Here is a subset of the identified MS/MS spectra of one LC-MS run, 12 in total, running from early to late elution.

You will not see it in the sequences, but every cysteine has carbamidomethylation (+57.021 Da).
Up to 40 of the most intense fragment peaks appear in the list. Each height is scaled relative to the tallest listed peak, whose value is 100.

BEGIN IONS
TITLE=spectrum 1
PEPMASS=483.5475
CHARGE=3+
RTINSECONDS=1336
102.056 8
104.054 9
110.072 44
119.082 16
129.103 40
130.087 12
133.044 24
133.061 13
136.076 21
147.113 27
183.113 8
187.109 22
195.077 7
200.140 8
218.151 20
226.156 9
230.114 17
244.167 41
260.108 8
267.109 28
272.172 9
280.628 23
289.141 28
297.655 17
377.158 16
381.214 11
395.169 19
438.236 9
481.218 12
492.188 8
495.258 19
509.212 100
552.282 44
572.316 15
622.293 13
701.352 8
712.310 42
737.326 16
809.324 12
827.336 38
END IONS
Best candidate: HEQNIDCGGGYAK
Certainty: confident
Annotated peaks: {"b4": 509.212, "y6": 552.282, "Imm-H": 110.072, "y7": 712.310, "y1-H2O": 129.103, "y8": 827.336, "b2": 267.109, "y1": 147.113, "Imm-C(cam)": 133.044, "Imm-Y": 136.076, "y2": 218.151, "b3": 395.169, "y5": 495.258, "b3-H2O": 377.158, "b6": 737.326, "b5": 622.293, "a4": 481.218, "y8-H2O": 809.324, "y1-NH3": 130.087, "y3": 381.214, "y4": 438.236, "y2-H2O": 200.140, "b4-NH3": 492.188, "Imm-E": 102.056}

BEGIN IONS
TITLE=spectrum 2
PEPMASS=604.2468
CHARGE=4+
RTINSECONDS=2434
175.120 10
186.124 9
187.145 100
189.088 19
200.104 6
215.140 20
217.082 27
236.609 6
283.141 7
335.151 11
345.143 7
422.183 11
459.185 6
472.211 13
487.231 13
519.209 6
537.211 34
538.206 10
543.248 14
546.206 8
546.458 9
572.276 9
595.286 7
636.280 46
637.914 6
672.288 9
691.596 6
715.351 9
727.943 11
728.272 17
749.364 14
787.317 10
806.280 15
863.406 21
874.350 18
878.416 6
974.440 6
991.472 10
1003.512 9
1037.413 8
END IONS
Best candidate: TLQCDGKPDCSDYSDEAHCR
Certainty: confident
Annotated peaks: {"a2": 187.145, "b2": 215.140, "y7": 874.350, "y4": 543.248, "y3": 472.211, "y2": 335.151, "y1": 175.120, "y6": 787.317, "y5": 672.288, "GK internal": 186.124, "y8": 1037.413, "y8(2+)": 519.209, "y3(2+)": 236.609, "y16(3+)": 637.914}

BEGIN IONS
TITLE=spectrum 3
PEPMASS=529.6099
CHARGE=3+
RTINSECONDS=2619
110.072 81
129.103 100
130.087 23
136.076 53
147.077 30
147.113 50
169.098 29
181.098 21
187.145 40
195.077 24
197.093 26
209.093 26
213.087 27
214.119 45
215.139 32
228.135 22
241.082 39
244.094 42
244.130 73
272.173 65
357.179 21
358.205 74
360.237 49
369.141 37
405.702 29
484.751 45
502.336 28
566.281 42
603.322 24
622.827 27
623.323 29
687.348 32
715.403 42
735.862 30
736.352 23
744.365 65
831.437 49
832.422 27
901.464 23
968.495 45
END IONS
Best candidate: VNELYHDLQDGRK
Certainty: probable
Annotated peaks: {"y1-H2O": 129.103, "Imm-H": 110.072, "y12(2+)": 744.365, "Imm-Y": 136.076, "y1": 147.113, "y3": 360.237, "y7": 831.437, "y8": 968.495, "b2": 214.119, "y8(2+)": 484.751, "NE internal": 244.094, "y9(2+)": 566.281, "y11(2+)": 687.348, "y12-NH3(2+)": 735.862, "y10(2+) iso1": 623.323, "y10(2+)": 622.827, "b2-NH3": 197.093, "y5": 603.322, "y1-NH3": 130.087, "NEL internal": 357.179}

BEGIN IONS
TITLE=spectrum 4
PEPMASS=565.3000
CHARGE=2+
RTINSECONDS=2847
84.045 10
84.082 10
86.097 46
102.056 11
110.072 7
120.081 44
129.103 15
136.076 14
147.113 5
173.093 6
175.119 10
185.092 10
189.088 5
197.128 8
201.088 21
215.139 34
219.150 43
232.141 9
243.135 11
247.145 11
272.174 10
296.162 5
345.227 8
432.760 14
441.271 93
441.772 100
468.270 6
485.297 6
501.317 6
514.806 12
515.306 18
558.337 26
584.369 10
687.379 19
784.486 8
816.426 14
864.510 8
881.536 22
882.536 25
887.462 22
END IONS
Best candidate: ELAEEGGVIGR
Certainty: confident
Annotated peaks: {"Imm-L/I": 86.097, "a2": 215.139, "y6": 558.337, "y9": 887.462, "y7": 687.379, "y8": 816.426, "a1": 102.056, "b2": 243.135, "y1": 175.119, "Imm-E-H2O": 84.045, "y2": 232.141, "y3": 345.227, "y5": 501.317, "b3-H2O": 296.162}

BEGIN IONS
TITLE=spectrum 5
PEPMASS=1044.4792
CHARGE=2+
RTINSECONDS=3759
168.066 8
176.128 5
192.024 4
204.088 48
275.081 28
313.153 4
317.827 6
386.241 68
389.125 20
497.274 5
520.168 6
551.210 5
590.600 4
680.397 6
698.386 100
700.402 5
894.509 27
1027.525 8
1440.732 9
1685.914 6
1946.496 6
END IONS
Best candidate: NCNMQGFNNNPVPSQPAAK
Certainty: probable
Annotated peaks: {"y7": 698.386, "y4": 386.241, "b2": 275.081, "y9": 894.509, "b3": 389.125, "y14": 1440.732, "b4": 520.168, "y5-NH3": 497.274, "PSQ internal": 313.153}

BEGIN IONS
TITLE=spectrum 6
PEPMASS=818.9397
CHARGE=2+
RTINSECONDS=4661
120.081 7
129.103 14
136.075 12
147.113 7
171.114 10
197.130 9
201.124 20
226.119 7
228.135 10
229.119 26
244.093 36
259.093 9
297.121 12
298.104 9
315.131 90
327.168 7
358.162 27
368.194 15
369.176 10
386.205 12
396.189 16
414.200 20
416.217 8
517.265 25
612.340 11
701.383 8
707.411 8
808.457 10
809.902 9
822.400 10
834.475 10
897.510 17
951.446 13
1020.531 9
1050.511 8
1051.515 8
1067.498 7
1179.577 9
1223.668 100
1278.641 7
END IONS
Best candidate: QDAVPGATPVAITPDGK
Certainty: confident
Annotated peaks: {"y13": 1223.668, "b3": 315.131, "b2": 244.093, "y5": 517.265, "b4": 414.200, "y9": 897.510, "b4-H2O": 396.189, "y1-H2O": 129.103, "a4": 386.205, "b3-H2O": 297.121, "y13(2+)": 612.340, "AV internal": 171.114, "b3-NH3": 298.104, "VP internal": 197.130, "y4": 416.217, "y7": 701.383, "y1": 147.113, "PGAT internal": 327.168, "PGA internal": 226.119}

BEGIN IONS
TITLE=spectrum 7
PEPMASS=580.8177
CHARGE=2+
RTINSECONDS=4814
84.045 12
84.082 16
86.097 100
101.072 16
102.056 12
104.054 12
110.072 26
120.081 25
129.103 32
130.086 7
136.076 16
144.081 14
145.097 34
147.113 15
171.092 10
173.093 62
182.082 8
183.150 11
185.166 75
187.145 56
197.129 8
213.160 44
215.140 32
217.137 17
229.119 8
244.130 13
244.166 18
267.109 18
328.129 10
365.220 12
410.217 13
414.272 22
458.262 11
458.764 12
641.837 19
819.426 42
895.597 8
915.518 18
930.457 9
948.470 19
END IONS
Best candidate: IVEPEEVFAK
Certainty: probable
Annotated peaks: {"Imm-L/I": 86.097, "a2": 185.166, "b2": 213.160, "y7": 819.426, "y1-H2O": 129.103, "Imm-F": 120.081, "y8": 948.470, "Imm-K-NH3": 84.082, "y1": 147.113, "y7(2+)": 410.217, "Imm-E": 102.056, "Imm-E-H2O": 84.045, "y3": 365.220, "y8-H2O": 930.457, "y1-NH3": 130.086}

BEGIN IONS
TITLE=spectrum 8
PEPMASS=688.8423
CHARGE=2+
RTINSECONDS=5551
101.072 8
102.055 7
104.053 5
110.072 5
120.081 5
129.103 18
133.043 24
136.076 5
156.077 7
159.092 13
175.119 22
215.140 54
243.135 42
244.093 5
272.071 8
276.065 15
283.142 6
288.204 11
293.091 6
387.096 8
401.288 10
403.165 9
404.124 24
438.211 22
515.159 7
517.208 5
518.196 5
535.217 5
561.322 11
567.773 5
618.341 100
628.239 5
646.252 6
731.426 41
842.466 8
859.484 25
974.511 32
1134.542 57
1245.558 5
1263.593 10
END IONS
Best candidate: IECDQIGCLLR
Certainty: confident
Annotated peaks: {"y5": 618.341, "y9": 1134.542, "a2": 215.140, "b2": 243.135, "y6": 731.426, "y8": 974.511, "y7": 859.484, "Imm-C(cam)": 133.043, "CDQ internal": 404.124, "y1": 175.119, "CD internal": 276.065, "y2": 288.204, "y4": 561.322, "y10": 1263.593, "y3": 401.288, "b3": 403.165, "Imm-Q": 101.072, "Imm-E": 102.055, "b5": 646.252, "b4": 518.196, "DQ internal": 244.093, "y9(2+)": 567.773, "CDQI internal": 517.208, "b5-H2O": 628.239}

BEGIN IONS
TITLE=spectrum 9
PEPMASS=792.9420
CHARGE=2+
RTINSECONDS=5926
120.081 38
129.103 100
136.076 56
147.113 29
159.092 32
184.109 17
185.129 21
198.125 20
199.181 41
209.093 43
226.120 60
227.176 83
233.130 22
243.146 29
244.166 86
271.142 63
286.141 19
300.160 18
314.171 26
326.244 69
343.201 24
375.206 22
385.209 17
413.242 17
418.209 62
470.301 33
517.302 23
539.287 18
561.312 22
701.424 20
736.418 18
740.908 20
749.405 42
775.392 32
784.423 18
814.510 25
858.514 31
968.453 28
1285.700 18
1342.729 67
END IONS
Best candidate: NKGGEDAVLALAEGLK
Certainty: probable
Annotated peaks: {"y1-H2O": 129.103, "y14": 1342.729, "b2-NH3": 226.120, "y1": 147.113, "b2": 243.146, "LAE internal": 314.171, "y8": 814.510, "y5": 517.302, "b12-H2O(2+)": 561.312, "y7": 701.424, "DAV internal": 286.141, "y13": 1285.700, "precursor-NH3(2+)": 784.423, "ALAE internal": 385.209}

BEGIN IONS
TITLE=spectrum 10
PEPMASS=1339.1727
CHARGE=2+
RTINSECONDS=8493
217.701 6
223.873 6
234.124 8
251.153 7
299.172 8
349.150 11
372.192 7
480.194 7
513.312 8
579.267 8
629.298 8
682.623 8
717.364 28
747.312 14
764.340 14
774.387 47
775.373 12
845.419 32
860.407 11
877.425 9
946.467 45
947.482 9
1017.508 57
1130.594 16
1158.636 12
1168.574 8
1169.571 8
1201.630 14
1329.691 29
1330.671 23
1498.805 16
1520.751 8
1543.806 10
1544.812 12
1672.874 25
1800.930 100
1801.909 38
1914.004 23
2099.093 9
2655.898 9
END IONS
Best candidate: FSNMVNAIGAETIQAIATAGPDMQVK
Certainty: probable
Annotated peaks: {"y18": 1800.930, "y10": 1017.508, "y7": 774.387, "y9": 946.467, "y8": 845.419, "y13": 1329.691, "y6": 717.364, "y16": 1672.874, "y19": 1914.004, "precursor-NH3(2+)": 1330.671, "y11": 1130.594, "b7-NH3": 747.312, "b7": 764.340, "y12": 1201.630, "y15 iso1": 1544.812, "b3": 349.150, "b8-NH3": 860.407, "y15": 1543.806, "b8": 877.425, "y21": 2099.093, "NAI internal": 299.172, "b5": 579.267, "b4": 480.194}

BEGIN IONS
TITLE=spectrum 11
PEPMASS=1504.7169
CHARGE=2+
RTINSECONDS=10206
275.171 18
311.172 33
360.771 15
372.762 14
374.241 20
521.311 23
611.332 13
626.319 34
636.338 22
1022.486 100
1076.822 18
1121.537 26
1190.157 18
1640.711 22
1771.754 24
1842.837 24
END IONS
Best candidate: EGGLAPVNSLDIAMCDMIVGAEEDFVQK
Certainty: probable
Annotated peaks: {"y9": 1022.486, "PVNSLD internal": 626.319, "PVN internal": 311.172, "y10": 1121.537, "y16": 1842.837, "y15": 1771.754, "y4": 521.311, "y5": 636.338, "y14": 1640.711, "y3": 374.241, "y2": 275.171}

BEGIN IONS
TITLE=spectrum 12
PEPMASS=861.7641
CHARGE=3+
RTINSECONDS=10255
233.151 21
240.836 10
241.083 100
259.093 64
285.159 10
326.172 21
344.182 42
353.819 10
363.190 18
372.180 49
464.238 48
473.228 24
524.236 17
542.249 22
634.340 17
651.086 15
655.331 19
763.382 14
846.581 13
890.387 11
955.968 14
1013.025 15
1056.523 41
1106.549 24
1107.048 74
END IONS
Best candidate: (ac)-SEITSIIEQLDKEYEEAVTSEK
Certainty: probable
Annotated peaks: {"b2-H2O": 241.083, "b2": 259.093, "b3": 372.180, "y4": 464.238, "a3": 344.182, "y19(2+)": 1106.549, "b4": 473.228, "b5-H2O": 542.249, "b6-H2O": 655.331, "y3": 363.190, "y6": 634.340, "y7": 763.382, "y16(2+)": 955.968}

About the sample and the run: Source species: Nematostella vectensis. The study asks how abiotic stress affects venom (toxin) production in the sea anemone Nematostella vectensis from populations along a latitudinal cline. For proteomics, female polyps from a Massachusetts and a North Carolina population were exposed to a combined stress (heat, salinity, UV) or kept at control conditions, and their proteomes were compared by label-free quantification, with control and stress samples run in pairs and technical triplicates. Recorded for this sample: material: whole polyps (3 females pooled); strain: North Carolina population; treatment: control (20 °C, normal conditions). Proteins were digested with trypsin. Instrument used: Q Exactive. Fragmentation used: HCD.